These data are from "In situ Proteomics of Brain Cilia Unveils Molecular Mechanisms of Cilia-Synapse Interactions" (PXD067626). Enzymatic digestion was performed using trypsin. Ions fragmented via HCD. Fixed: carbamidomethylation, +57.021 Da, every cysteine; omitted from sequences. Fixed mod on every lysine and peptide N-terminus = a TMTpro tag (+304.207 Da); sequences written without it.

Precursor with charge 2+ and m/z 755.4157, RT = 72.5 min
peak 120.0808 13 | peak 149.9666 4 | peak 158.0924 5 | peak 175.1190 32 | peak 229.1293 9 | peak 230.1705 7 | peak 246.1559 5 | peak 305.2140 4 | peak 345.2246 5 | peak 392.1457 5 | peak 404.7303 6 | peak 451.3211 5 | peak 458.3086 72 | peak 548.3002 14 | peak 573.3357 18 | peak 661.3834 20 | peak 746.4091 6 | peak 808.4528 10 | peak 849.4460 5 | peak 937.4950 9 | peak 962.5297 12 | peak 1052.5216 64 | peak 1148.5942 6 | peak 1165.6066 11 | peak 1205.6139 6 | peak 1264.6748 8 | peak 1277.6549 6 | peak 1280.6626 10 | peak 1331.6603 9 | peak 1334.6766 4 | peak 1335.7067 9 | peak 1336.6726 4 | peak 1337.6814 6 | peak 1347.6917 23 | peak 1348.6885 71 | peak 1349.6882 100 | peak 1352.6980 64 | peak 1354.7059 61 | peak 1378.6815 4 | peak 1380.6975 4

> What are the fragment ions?
y1 +R 175.1190, y2 +A 246.1559, y3 +V 345.2246, y4 +I 458.3086, y5 +D 573.3357, y7 +FE 849.4460, y8 +L 962.5297, y10 +GE 1148.5942, b3 +GGE 548.3002, b4 +L 661.3834, b5 +F 808.4528, b6 +E 937.4950, b7 +D 1052.5216, b8 +I 1165.6066, b9 +V 1264.6748, b10 +A 1335.7067, y1-NH3 158.0924, y2-NH3 229.1293, precursor-H2O++ 746.4091, internal FED 392.1457, immonium F 120.0808, cleaved tag 305.2140

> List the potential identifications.
GGELFEDIVAR
Assignment confidence: 99%

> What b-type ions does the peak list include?
b3, b4, b5, b6, b7, b8, b9 and b10.

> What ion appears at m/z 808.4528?
m/z 808.4528 = b5; the first 5 residues (GGELF), charge 1+.

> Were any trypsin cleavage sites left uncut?
No missed sites.